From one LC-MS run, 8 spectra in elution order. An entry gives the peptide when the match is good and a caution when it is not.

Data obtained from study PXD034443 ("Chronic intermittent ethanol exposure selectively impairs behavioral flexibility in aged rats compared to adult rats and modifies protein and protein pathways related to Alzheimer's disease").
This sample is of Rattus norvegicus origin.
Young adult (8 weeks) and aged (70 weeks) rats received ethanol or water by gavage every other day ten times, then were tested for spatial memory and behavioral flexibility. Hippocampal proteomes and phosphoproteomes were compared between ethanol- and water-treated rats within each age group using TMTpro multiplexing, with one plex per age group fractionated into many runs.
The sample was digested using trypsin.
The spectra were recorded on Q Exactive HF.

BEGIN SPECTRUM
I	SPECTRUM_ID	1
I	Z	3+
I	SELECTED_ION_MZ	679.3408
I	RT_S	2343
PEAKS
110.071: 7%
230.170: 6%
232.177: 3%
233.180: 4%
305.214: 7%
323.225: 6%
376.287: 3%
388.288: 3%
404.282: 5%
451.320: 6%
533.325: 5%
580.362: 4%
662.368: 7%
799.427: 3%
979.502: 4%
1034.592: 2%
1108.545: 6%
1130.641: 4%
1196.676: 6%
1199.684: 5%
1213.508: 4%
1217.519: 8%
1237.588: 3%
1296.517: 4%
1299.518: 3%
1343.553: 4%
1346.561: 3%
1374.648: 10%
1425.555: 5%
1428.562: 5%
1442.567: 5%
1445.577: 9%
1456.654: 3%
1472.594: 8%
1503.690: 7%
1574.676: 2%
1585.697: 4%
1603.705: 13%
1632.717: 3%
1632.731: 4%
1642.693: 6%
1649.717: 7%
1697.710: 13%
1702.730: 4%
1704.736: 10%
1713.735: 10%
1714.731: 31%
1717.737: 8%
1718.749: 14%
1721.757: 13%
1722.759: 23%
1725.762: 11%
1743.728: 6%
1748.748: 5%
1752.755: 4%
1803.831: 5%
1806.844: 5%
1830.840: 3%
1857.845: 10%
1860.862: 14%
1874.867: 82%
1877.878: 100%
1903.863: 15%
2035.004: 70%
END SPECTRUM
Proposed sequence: [TMTpro]-VEEHEETFEEK[TMTpro] plus a sodium ion in place of a proton (+21.982 Da), site not determined
Assignment confidence: 40%
Annotated peaks: imm(H) (110.071), cleaved tag (305.214), a_1 (376.287), b_1 (404.282), y_1 (451.320), b_2 (533.325), y_2 (580.362), b_3 (662.368), b_4 (799.427), y_6 (1108.545), y_7 (1237.588), y_8 (1374.648), b_9 (1456.654), y_9 (1503.690), b_10 (1585.697), y_10 (1632.731)

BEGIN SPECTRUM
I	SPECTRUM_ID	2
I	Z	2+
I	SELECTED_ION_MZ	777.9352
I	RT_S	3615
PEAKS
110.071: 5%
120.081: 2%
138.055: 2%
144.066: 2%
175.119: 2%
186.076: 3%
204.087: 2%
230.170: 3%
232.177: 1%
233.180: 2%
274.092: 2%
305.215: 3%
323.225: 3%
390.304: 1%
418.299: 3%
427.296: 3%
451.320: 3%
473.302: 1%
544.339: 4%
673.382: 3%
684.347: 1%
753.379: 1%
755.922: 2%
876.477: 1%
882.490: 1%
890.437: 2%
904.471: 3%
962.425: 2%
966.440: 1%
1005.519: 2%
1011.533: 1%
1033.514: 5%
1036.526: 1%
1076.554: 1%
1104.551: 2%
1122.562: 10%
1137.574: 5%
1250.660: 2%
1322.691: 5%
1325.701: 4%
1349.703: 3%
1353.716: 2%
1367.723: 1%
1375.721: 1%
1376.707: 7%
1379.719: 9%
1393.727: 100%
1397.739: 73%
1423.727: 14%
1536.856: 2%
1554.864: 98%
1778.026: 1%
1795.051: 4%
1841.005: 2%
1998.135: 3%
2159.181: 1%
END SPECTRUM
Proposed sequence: [TMTpro]-ITSFEEAK[TMTpro] with a sodium ion in place of a proton (+21.982 Da) (unlocalised)
Assignment confidence: 40%
Annotated peaks: imm(F) (120.081), cleaved tag (305.215), a_1 (390.304), b_1 (418.299), y_1 (451.320), y_3 (673.382), b_5 (882.490), a_6 (1005.519), b_6 (1033.514), y_6 (1036.526), a_7 (1076.554), b_7 (1104.551), y_7 (1137.574), precursor (1554.864)

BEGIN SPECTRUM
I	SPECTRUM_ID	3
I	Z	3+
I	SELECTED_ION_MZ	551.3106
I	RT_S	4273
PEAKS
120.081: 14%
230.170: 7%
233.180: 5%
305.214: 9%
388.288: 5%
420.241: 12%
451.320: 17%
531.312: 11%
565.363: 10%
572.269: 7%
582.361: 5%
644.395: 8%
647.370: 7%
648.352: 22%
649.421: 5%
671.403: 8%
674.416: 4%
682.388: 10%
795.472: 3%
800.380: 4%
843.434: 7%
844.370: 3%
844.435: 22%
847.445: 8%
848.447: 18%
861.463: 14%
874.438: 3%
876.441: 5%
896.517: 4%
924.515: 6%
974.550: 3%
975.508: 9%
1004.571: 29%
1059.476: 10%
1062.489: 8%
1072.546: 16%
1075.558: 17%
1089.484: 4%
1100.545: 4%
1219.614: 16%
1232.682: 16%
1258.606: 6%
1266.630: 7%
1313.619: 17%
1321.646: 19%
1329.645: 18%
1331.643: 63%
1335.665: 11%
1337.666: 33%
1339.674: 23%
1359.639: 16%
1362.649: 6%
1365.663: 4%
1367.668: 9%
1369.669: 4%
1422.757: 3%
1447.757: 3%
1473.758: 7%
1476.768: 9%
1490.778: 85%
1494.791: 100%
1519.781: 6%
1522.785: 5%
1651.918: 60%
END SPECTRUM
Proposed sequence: unassigned

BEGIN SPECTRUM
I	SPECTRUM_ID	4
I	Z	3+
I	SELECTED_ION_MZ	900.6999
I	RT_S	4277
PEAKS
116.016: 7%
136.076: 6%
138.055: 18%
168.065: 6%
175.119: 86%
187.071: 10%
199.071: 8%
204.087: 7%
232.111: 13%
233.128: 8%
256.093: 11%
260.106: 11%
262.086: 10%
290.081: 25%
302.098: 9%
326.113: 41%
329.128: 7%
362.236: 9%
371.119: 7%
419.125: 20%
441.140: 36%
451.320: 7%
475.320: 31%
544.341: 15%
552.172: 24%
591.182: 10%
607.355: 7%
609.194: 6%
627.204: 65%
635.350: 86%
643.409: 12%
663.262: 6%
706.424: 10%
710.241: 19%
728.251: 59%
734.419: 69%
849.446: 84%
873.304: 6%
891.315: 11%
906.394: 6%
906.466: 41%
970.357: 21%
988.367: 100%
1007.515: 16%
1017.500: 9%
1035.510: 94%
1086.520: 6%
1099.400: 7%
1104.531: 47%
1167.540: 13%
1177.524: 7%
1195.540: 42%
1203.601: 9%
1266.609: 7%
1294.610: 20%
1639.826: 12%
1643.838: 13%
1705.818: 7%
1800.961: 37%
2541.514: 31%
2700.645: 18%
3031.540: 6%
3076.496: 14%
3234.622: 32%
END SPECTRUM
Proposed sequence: [TMTpro]-GLC[Carbamidomethyl]VDGEC[Carbamidomethyl]VC[Carbamidomethyl]EEPYTGEDC[Trioxidation]R
Assignment confidence: 90%
PTMs: a TMTpro tag on the N-terminus, carbamidomethylation on C3, carbamidomethylation on C8, carbamidomethylation on C10 and trioxidation on C19
Error: -0.1 ppm
Backbone bonds with an ion: 16 of 19
Order taken from the database: C10-E12, G16-E17
Annotated peaks: imm(Y) (136.076), y_1 (175.119), int(GE) (187.071), int(C[Carbamidomethyl]V-CO) (232.111), int(C[Carbamidomethyl]V) (260.106), int(EC[Carbamidomethyl]-CO) (262.086), int(EC[Carbamidomethyl]) (290.081), int(DGE) (302.098), y_2 (326.113), b_1 (362.236), int(C[Carbamidomethyl]EE) (419.125), y_3 (441.140), b_2 (475.320), y_4-H2O (552.172), a_3 (607.355), y_5-H2O (609.194), y_5 (627.204), b_3 (635.350), int(PYTGED) (663.262), a_4 (706.424), y_6-H2O (710.241), y_6 (728.251), b_4 (734.419), b_5 (849.446), y_7-H2O (873.304), y_7 (891.315), b_6 (906.466), y_8-H2O (970.357), y_8 (988.367), a_7 (1007.515), b_7-H2O (1017.500), b_7 (1035.510), y_9-H2O (1099.400), a_8 (1167.540), b_8-H2O (1177.524), b_8 (1195.540), a_9 (1266.609), b_9 (1294.610)

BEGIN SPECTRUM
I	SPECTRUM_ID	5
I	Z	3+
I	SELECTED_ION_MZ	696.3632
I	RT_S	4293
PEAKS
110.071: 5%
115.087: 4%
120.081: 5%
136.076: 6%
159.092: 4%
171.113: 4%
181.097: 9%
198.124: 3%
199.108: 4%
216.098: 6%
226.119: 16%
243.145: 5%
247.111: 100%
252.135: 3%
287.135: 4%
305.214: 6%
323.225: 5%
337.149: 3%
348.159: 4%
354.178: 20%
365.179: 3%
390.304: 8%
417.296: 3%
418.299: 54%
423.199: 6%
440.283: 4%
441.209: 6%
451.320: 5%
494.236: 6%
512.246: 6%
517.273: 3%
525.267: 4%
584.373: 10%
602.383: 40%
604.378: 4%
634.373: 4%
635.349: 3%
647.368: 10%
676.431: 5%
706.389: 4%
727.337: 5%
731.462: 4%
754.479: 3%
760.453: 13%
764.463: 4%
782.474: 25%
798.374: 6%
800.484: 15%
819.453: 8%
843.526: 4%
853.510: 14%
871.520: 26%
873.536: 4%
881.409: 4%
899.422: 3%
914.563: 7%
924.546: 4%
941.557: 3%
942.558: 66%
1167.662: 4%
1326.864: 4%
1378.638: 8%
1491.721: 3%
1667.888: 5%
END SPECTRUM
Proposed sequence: [TMTpro]-LPSPTAAPQQSASQATPM
Assignment confidence: 90%
PTMs: a TMTpro tag on the N-terminus
Error: -0.6 ppm
Backbone bonds with an ion: 8 of 17
Order taken from the database: P2-S3, P4-T5, P8-Q9, Q10-A15, P17-M18
Annotated peaks: int(PT-CO) (171.113), int(PT-H2O) (181.097), int(PQ-CO) (198.124), int(PT) (199.108), int(QS) (216.098), int(PQ) (226.119), y_2 (247.111), int(QSA) (287.135), cleaved tag (305.214), y_3 (348.159), int(PQQ) (354.178), a_1 (390.304), b_1 (418.299), int(PQQS) (441.209), int(PQQSA) (512.246), int(PSPTAA) (525.267), b_3-H2O (584.373), b_3 (602.383), b_5-H2O (782.474), b_5 (800.484), a_6 (843.526), b_6-H2O (853.510), b_6 (871.520), a_7 (914.563), b_7-H2O (924.546), b_7 (942.558), b_9 (1167.662)

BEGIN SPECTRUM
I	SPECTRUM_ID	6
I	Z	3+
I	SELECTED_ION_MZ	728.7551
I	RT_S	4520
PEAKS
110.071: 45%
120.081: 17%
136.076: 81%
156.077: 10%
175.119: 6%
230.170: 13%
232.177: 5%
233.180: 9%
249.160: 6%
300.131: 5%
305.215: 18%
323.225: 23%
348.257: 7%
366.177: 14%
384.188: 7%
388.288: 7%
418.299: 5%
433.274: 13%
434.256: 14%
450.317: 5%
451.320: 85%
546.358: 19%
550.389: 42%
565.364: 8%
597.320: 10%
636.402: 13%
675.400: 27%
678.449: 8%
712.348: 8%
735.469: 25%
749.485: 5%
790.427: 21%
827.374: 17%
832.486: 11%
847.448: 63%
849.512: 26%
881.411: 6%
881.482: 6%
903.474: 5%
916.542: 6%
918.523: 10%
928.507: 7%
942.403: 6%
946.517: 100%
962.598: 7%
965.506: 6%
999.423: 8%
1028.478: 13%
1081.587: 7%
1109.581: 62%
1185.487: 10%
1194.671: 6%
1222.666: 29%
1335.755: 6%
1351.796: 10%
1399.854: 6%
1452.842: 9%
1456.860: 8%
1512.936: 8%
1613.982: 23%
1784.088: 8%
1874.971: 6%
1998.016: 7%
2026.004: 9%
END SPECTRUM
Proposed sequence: [TMTpro]-QIEN[Deamidated]GVYLINGQVK[TMTpro]
Assignment confidence: 99%
PTMs: a TMTpro tag on the N-terminus, deamidation on N4 and a TMTpro tag on K14
Error: -0.6 ppm
Backbone bonds with an ion: 13 of 13
Order taken from the database: none
Annotated peaks: imm(Y) (136.076), int(NGQ) (300.131), cleaved tag (305.215), b_1 (433.274), y_1 (451.320), b_2 (546.358), y_2 (550.389), b_3 (675.400), y_3 (678.449), y_4 (735.469), b_4 (790.427), y_5-NH3 (832.486), b_5 (847.448), y_5 (849.512), a_6 (918.523), b_6-H2O (928.507), b_6 (946.517), y_6 (962.598), a_7 (1081.587), b_7 (1109.581), a_8 (1194.671), b_8 (1222.666), b_9 (1335.755)

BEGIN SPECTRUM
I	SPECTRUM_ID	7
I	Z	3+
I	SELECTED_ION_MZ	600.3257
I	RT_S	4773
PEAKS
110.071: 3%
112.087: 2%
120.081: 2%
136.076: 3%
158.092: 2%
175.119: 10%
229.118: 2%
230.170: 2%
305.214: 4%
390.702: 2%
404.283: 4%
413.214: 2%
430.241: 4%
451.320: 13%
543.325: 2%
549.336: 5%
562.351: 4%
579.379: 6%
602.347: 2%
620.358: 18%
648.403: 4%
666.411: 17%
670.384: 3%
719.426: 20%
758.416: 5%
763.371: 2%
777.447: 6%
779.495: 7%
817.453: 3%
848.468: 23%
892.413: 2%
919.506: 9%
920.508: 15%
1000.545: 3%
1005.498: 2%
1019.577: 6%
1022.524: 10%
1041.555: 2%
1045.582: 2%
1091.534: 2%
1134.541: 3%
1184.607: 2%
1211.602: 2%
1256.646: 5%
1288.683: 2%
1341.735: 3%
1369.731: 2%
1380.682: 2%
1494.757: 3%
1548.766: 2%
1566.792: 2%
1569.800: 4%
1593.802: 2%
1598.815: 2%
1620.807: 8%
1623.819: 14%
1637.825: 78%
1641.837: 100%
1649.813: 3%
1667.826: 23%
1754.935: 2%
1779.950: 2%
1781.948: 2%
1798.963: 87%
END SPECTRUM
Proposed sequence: [TMTpro]-PFVELETNLPASR and a sodium ion in place of a proton (+21.982 Da), position not fixed by the fragments
Assignment confidence: 40%
Annotated peaks: imm(R-NH3) (112.087), imm(F) (120.081), y_1-NH3 (158.092), y_1 (175.119), cleaved tag (305.214), y_4-NH3 (413.214), y_4 (430.241), y_5 (543.325), b_2 (549.336), b_3 (648.403), y_7 (758.416), b_4 (777.447), y_8-NH3 (892.413), y_9-NH3 (1005.498), y_9 (1022.524), b_6 (1041.555), y_10-NH3 (1134.541), b_8 (1256.646), a_9 (1341.735), b_9 (1369.731), y_12-NH3 (1380.682), precursor (1798.963)

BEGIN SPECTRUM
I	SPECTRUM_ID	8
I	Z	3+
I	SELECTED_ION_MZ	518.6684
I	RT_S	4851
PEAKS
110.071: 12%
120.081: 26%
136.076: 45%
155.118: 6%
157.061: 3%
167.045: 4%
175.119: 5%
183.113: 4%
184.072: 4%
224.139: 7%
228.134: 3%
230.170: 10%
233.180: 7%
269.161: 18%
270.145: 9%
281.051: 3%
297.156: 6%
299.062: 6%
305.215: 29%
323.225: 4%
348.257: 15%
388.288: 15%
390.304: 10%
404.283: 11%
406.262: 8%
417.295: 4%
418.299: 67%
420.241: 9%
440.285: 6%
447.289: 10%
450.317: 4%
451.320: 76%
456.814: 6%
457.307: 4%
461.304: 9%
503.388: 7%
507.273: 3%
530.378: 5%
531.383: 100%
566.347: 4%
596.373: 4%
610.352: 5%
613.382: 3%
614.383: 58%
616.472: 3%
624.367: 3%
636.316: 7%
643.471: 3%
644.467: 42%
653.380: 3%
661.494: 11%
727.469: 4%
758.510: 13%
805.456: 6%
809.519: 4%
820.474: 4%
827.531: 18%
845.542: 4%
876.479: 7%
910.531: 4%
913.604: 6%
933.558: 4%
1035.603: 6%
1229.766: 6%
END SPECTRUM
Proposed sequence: [TMTpro]-LIINS[Dehydrated]LYK[TMTpro]
Assignment confidence: 90%
PTMs: a TMTpro tag on the N-terminus, dehydration on S5 and a TMTpro tag on K8
Error: -0.3 ppm
Backbone bonds with an ion: 7 of 7
Order taken from the database: none
Annotated peaks: imm(Y) (136.076), int(S[Dehydrated]L-CO) (155.118), int(S[Dehydrated]L) (183.113), int(NS[Dehydrated]) (184.072), int(IN) (228.134), int(INS[Dehydrated]) (297.156), cleaved tag (305.215), a_1 (390.304), b_1 (418.299), y_1 (451.320), a_2 (503.388), b_2 (531.383), y_2-H2O (596.373), y_2 (614.383), a_3 (616.472), b_3 (644.467), y_3 (727.469), b_4 (758.510), b_5-H2O (809.519), b_5 (827.531), y_5 (910.531)